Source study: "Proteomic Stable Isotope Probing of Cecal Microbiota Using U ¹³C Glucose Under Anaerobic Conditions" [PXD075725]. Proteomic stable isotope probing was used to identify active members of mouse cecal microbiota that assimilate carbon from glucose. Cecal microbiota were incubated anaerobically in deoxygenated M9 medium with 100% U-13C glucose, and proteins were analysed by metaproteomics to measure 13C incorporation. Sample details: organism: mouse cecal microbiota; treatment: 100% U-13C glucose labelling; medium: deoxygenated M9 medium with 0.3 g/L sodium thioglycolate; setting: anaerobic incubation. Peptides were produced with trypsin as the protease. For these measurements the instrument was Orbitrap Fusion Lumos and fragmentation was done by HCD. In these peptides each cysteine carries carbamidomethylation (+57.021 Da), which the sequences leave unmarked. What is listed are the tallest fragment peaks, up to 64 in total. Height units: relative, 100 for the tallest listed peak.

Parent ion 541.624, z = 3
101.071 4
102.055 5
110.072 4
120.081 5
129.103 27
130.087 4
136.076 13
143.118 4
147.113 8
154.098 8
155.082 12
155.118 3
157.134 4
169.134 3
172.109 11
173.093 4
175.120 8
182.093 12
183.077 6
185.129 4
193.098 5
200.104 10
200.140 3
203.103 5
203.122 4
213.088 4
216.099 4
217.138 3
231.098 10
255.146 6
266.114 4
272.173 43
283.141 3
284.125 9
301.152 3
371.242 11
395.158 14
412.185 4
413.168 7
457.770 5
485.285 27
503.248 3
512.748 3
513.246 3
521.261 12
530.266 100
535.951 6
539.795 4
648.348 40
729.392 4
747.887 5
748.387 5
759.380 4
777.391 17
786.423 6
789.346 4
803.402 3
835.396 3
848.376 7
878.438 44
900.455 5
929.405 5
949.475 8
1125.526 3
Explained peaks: {"y1": 147.113, "y8": 929.405, "y10": 1125.526, "y14++": 747.887, "b10++": 485.285, "y1-H2O": 129.103, "y1-NH3": 130.087, "p-NH3+++": 535.951, "Imm-Q": 101.071, "Imm-Y": 136.076, "y14++ iso1": 748.387}
Shortlist:
1) KGLAKPVGSMTQYDK, 90%
Molecular formula: C71H119N19O22S; Cleavages seen: 5 of 14; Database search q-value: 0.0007; Precursor neutral mass: 1621.850 Da; Residues the ladder does not order: G2-K5, P6-V7, G8-M10, T11-D14